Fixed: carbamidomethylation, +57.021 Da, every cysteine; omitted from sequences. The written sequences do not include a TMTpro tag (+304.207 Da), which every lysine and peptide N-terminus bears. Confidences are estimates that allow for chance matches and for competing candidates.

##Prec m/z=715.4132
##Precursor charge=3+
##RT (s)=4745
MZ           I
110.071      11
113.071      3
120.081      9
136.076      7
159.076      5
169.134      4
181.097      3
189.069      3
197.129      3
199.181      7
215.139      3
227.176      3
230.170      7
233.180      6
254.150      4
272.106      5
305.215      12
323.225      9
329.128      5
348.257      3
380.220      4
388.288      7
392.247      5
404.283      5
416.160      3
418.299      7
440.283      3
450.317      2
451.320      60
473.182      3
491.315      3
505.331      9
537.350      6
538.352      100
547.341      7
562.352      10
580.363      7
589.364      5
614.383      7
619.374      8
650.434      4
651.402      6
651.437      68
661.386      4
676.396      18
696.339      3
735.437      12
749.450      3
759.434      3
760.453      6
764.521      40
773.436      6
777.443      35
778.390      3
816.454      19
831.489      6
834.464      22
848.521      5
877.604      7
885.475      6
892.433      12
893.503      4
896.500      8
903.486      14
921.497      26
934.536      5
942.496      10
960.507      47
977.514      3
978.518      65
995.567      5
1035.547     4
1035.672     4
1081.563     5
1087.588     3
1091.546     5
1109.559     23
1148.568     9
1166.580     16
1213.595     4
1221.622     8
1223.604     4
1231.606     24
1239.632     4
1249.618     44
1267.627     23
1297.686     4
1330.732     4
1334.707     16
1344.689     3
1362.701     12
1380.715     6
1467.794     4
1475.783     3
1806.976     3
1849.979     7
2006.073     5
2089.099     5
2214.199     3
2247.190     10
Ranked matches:
  SLGGGTGSGMGTLLISK	0.99
Formula: C80[13C]14H164N20[15N]4O29S
Mass error: +0.5 ppm
Share of listed intensity explained: 68%
Cleavages seen: 16 of 16
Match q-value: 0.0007
Explained peaks:
  538.35 y2
  651.44 y3
  978.52 b9
  451.32 y1
  960.51 b9-H2O
  1249.62 b12-H2O
  764.52 y4
  777.44 b6
  921.50 b8
  1267.63 b12
  1109.56 b10
  834.46 b7
  816.45 b7-H2O
  676.40 b5
  1166.58 b11
  903.49 b8-H2O
  1362.70 b13-H2O
  305.22 cleaved tag
  562.35 b3
  1148.57 b11-H2O
  505.33 b2
  619.37 b4
  877.60 y5
  199.18 int(LL-CO)
  1380.72 b13
  1091.55 b10-H2O
  392.25 b1
  159.08 int(GT)
  1081.56 a10
  893.50 a8
  1035.67 y7
  1239.63 a12
  227.18 int(LL)
  189.07 int(GM)
  759.43 b6-H2O
  197.13 int(TL-H2O)
  1475.78 b14-H2O
  215.14 int(TL)
  749.45 a6

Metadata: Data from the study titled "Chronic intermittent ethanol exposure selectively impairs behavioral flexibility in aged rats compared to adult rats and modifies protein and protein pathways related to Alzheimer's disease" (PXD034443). Derived from Rattus norvegicus. Digestion protease: trypsin. Mass spectrometer: Q Exactive HF.